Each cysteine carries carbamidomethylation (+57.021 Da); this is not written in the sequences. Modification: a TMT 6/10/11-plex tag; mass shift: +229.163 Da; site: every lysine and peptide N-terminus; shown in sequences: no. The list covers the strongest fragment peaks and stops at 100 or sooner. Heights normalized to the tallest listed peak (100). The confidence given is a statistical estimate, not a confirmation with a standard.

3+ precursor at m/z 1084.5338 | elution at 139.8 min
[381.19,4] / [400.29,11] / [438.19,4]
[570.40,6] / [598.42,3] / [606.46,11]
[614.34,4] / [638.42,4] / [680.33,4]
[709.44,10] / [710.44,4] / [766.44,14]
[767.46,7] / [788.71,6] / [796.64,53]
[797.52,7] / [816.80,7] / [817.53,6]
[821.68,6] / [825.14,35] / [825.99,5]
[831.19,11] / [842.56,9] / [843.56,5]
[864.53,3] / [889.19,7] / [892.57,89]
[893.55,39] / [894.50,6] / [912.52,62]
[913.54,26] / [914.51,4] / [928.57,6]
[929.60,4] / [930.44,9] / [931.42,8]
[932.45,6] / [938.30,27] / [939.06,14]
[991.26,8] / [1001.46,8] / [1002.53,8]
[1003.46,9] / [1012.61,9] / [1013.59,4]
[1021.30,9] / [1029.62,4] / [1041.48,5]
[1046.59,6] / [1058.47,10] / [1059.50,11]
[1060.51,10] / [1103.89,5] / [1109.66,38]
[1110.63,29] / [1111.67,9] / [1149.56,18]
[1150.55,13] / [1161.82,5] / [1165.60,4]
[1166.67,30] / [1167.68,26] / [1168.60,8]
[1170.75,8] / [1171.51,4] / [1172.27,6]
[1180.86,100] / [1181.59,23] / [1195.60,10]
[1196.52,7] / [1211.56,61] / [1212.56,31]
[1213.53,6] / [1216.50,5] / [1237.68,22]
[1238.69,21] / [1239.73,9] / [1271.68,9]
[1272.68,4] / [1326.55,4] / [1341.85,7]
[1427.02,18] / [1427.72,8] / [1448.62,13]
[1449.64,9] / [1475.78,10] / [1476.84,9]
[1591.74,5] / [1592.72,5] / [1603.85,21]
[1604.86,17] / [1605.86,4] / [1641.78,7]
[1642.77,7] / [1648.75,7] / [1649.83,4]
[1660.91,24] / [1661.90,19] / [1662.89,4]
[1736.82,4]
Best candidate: GLP(+15.99)GPPGAPGPQGFQGPPGEP(+15.99)GEPGGSGPMGPR
Estimated probability: 30%
Lower-ranked matches: GLPGPP(+15.99)GAPGPQGFQGPPGEP(+15.99)GEPGGSGPMGPR - 5%; other - 65%
The peaks do not settle the modification site.
Neutral mass: 3250.580 Da
Annotated peaks, assuming the first:
400.29,b2
570.40,b4
606.46,y13^2
614.34,y6
796.64,y17^2
825.14,y18^2
831.19,b16^2
864.53,a8
892.57,b8
893.55,b8 iso1
912.52,y10
913.54,y10 iso1
991.26,y21^2
1021.30,b20^2
1041.48,y11
1046.59,b10
1170.75,b23^2
1180.86,y25^2
1211.56,y13
1212.56,y13 iso1
1271.68,b12
1272.68,b12 iso1
1341.85,y29^2
1427.02,y31^2
1475.78,b14
1476.84,b14 iso1
1591.74,y17
1592.72,y17 iso1
1603.85,b15
1604.86,b15 iso1
1648.75,y18
1649.83,y18 iso1
1660.91,b16
1661.90,b16 iso1

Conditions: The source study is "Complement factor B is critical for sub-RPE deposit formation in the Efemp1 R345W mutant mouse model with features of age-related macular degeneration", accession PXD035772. Sample: Mus musculus. Digestion of the proteins employed trypsin. Fragmentation by CID; spectra measured on Orbitrap Fusion Lumos. Fragment masses are of low resolution, good to about 0.5 m/z.